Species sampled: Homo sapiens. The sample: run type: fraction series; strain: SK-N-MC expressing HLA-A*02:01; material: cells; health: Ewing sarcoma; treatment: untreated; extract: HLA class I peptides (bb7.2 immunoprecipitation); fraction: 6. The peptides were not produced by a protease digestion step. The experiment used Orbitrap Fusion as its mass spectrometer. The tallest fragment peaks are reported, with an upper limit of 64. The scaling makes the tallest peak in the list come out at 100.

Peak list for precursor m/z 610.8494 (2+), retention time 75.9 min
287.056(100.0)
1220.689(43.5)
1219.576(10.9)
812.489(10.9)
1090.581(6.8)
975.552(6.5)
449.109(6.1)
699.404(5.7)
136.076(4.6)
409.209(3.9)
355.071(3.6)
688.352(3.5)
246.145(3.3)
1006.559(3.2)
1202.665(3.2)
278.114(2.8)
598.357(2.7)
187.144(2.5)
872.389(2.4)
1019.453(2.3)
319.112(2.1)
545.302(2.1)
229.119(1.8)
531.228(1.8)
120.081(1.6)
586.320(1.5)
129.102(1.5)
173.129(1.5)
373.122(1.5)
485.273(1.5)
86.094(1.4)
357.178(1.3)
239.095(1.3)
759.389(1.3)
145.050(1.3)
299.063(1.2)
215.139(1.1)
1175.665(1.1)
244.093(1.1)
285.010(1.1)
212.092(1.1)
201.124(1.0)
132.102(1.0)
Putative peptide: TLKDQLIYNL
Assignment confidence: 0.99
Modifications: none
Molecular formula: C56H93N13O17
Matched intensity: 35%
Bonds covered: 6 of 9
Organism: Homo sapiens
Stretches of unproven order: T1-L2, K3-Q5
Ions assigned:
287.056(100.0) <unassigned>
1220.689(43.5) <parent>
1219.576(10.9) <unassigned>
812.489(10.9) <b_7>
1090.581(6.8) <unassigned>
975.552(6.5) <b_8>
449.109(6.1) <unassigned>
699.404(5.7) <b_6>
136.076(4.6) <imm. Y>
409.209(3.9) <y_3>
355.071(3.6) <unassigned>
688.352(3.5) <unassigned>
246.145(3.3) <y_2>
1006.559(3.2) <y_8>
1202.665(3.2) <unassigned>
278.114(2.8) <unassigned>
598.357(2.7) <unassigned>
187.144(2.5) <a_2>
872.389(2.4) <unassigned>
1019.453(2.3) <unassigned>
319.112(2.1) <unassigned>
545.302(2.1) <b_9^2+>
229.119(1.8) <y_2-NH3>
531.228(1.8) <unassigned>
120.081(1.6) <unassigned>
586.320(1.5) <b_5>
129.102(1.5) <unassigned>
173.129(1.5) <unassigned>
373.122(1.5) <unassigned>
485.273(1.5) <unassigned>
86.094(1.4) <unassigned>
357.178(1.3) <unassigned>
239.095(1.3) <unassigned>
759.389(1.3) <unassigned>
145.050(1.3) <unassigned>
299.063(1.2) <unassigned>
215.139(1.1) <b_2>
1175.665(1.1) <unassigned>
244.093(1.1) <unassigned>
285.010(1.1) <unassigned>
212.092(1.1) <unassigned>
201.124(1.0) <unassigned>
132.102(1.0) <y_1>